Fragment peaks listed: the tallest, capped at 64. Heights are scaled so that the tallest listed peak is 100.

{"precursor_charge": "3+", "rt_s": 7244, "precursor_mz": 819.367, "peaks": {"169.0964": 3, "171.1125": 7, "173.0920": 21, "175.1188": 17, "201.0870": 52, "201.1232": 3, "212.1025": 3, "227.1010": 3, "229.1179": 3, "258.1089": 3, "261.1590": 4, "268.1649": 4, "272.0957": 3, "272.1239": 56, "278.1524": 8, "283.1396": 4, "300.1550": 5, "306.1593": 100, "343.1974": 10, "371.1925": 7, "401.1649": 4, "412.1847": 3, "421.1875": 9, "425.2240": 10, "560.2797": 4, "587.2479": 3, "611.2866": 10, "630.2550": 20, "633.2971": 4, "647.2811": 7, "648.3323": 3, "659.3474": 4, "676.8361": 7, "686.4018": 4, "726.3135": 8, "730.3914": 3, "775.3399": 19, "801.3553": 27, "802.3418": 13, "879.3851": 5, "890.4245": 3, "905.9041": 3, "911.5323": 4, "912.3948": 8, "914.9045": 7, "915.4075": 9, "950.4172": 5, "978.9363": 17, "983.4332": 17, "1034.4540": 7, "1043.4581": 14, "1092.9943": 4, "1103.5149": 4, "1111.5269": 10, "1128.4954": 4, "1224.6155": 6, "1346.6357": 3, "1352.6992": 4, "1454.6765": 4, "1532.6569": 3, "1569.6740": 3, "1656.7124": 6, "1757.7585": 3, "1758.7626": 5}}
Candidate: AEAVEGAATSDDDLKAWDADFMK, 0.99
Mods: none
Molecular formula: C105H158N26O40S
Cleavages seen: 18 of 22
Order not shown by the fragments: A1-E2, A19-D20, M22-K23
Explained peaks:
272.1239,b3
201.0870,b2
173.0920,a2
983.4332,y8
978.9363,y18²⁺
1043.4581,y19²⁺
343.1974,a4
611.2866,y5
1111.5269,y9
425.2240,y3
915.4075,y16²⁺ M+1
278.1524,y2
726.3135,y6
912.3948,y7
371.1925,b4
1034.4540,y19-H2O²⁺
171.1125,int AV
914.9045,y16²⁺
1656.7124,y14
1224.6155,y10
879.3851,y15²⁺
1758.7626,y15 M+1
950.4172,y17²⁺
300.1550,int EAV
1128.4954,y21²⁺
1454.6765,y12
1092.9943,y20²⁺
229.1179,int VE
258.1089,int EGA
201.1232,int VE-CO
905.9041,y16-H2O²⁺
1757.7585,y15
1569.6740,y13

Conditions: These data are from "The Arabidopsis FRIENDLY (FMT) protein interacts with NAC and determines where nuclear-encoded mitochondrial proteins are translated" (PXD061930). Sample from Arabidopsis thaliana. Experimental condition: material: seedlings; time: 8 days growth, 6 h biotin labelling; medium: liquid medium; extract: streptavidin-purified biotinylated proteins, on-bead trypsin digest. The enzyme used for digestion was trypsin. For these measurements the instrument was Q Exactive Plus.